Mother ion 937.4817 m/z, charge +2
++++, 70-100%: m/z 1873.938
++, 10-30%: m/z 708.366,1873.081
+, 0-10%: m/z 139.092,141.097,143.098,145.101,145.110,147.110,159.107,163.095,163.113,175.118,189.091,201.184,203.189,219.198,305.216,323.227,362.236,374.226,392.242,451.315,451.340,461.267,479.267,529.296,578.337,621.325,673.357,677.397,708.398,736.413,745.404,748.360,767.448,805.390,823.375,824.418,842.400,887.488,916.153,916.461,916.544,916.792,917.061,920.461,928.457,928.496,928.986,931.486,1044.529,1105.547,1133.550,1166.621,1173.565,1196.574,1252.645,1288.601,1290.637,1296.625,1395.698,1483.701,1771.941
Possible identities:
1. [+304.2054]-SSVTGSDINSLAFDR with an M+1 precursor [65%]
2. [+304.2054]-SSVTGSDIN[+0.9840]SLAFDR [20%]
The 1 Da shift has two readings: isotope or deamidation.
Matched peaks, taking the likeliest candidate: 175.12 -> y1; 621.33 -> y5; 708.37 -> y6; 392.24 -> b1; 479.27 -> b2; 578.34 -> b3; 736.41 -> b5; 1252.65 -> b10; 805.39 -> y7-NH3; 461.27 -> b2-H2O; 920.46 -> b7-H2O; 928.46 -> precursor-NH3++

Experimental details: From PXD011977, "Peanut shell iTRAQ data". Taxonomy: Arachis hypogaea. Sample details: run type: fraction series; material: shell; extract: high-pH reversed-phase peptide fraction; itraq channels: mixed treatment conditions. Cleavage enzyme: trypsin. Acquisition instrument: TripleTOF 5600.